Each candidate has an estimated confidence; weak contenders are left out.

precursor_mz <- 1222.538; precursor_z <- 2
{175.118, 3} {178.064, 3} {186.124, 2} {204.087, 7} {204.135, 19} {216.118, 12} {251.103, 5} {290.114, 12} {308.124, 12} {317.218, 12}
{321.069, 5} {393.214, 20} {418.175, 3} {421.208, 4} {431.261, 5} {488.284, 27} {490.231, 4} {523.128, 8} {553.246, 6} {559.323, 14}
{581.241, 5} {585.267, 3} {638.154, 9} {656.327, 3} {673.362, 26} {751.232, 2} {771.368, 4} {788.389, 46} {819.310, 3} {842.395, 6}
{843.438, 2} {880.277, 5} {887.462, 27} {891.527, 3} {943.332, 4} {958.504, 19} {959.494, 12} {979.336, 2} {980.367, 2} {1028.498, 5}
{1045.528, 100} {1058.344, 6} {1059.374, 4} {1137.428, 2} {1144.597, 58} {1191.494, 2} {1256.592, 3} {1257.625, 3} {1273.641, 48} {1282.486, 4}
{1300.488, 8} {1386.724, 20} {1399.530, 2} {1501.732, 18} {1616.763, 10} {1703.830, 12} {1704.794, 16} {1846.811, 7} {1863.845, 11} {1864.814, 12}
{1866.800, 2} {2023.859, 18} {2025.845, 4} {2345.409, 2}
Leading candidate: YSGIC(+57.02)C(+57.02)SDDLEVSAVDNAGNIGK - 99%
Modifications: carbamidomethylation on C5 and carbamidomethylation on C6
Theoretical neutral mass: 2443.0632 Da
Measured neutral mass: 2443.061 Da
Peak labels:
{175.118, 3}[none] {178.064, 3}[none] {186.124, 2}[y2-H2O] {204.087, 7}[none] {204.135, 19}[y2] {216.118, 12}[none] {251.103, 5}[b2] {290.114, 12}[b3-H2O] {308.124, 12}[b3] {317.218, 12}[y3]
{321.069, 5}[int C(+57.02)C(+57.02)] {393.214, 20}[a4] {418.175, 3}[int SGIC(+57.02)] {421.208, 4}[b4] {431.261, 5}[y4] {488.284, 27}[y5] {490.231, 4}[none] {523.128, 8}[int C(+57.02)C(+57.02)SD] {553.246, 6}[a5] {559.323, 14}[y6]
{581.241, 5}[b5] {585.267, 3}[none] {638.154, 9}[none] {656.327, 3}[y7-NH3] {673.362, 26}[y7] {751.232, 2}[none] {771.368, 4}[y8-NH3] {788.389, 46}[y8] {819.310, 3}[none] {842.395, 6}[none]
{843.438, 2}[none] {880.277, 5}[none] {887.462, 27}[y9] {891.527, 3}[none] {943.332, 4}[b8] {958.504, 19}[y10] {959.494, 12}[none] {979.336, 2}[none] {980.367, 2}[none] {1028.498, 5}[y11-NH3]
{1045.528, 100}[y11] {1058.344, 6}[b9] {1059.374, 4}[none] {1137.428, 2}[none] {1144.597, 58}[y12] {1191.494, 2}[none] {1256.592, 3}[none] {1257.625, 3}[none] {1273.641, 48}[y13] {1282.486, 4}[b11-H2O]
{1300.488, 8}[b11] {1386.724, 20}[y14] {1399.530, 2}[b12] {1501.732, 18}[y15] {1616.763, 10}[y16] {1703.830, 12}[y17] {1704.794, 16}[none] {1846.811, 7}[y18-NH3] {1863.845, 11}[y18] {1864.814, 12}[none]
{1866.800, 2}[none] {2023.859, 18}[y19] {2025.845, 4}[none] {2345.409, 2}[none]

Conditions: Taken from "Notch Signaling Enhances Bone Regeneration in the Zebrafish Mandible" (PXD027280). The sample comes from Danio rerio. Conditions of this sample: material: regenerating mandible tissue. Proteolysis was carried out with trypsin. The mass spectrometer used for acquisition was Q Exactive HF. The peak lists were processed by MaxQuant, which moves fragments of known charge to their 1+ m/z.